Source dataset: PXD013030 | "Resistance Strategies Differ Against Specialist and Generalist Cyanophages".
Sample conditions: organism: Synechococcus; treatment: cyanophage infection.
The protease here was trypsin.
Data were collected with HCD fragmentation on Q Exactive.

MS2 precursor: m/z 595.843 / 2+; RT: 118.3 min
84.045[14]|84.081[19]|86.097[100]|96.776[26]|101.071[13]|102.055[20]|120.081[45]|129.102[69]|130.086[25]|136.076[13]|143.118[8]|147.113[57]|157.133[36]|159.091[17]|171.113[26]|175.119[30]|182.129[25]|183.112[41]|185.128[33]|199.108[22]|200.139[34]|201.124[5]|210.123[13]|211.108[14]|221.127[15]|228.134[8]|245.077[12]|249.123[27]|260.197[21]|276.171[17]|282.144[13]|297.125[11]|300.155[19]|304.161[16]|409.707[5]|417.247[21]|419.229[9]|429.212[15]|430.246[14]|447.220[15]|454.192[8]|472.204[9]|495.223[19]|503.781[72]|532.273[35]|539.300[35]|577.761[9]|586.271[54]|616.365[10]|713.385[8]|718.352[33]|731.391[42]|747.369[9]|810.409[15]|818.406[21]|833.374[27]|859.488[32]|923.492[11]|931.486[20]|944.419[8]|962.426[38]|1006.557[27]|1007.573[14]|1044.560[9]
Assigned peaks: y1 +K at 147.113; y2 +I at 260.197; y5 +NEL at 616.365; y6 +D at 731.391; y7 +K at 859.488; y7^2+ at 430.246; y8 +F at 1006.557; y8^2+ at 503.781; y9^2+ +A at 539.300; b2 +LA at 185.128; b7 at 818.406; b7^2+ at 409.707; b8 +L at 931.486; b9 +I at 1044.560; y1-H2O at 129.102; y1-NH3 at 130.086; y6-H2O at 713.385; a2 at 157.133; internal FK at 276.171; internal DNEL at 472.204; E-H2O immonium at 84.045; K-NH3 immonium at 84.081; L/I immonium at 86.097; E immonium at 102.055; F immonium at 120.081
Putative peptide: LAFKDNELIK [99%]
Modified residues: none | Monoisotopic mass: 1189.6707 Da | Share of listed intensity explained: 50% | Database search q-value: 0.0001 | Measured neutral mass: 1189.671 Da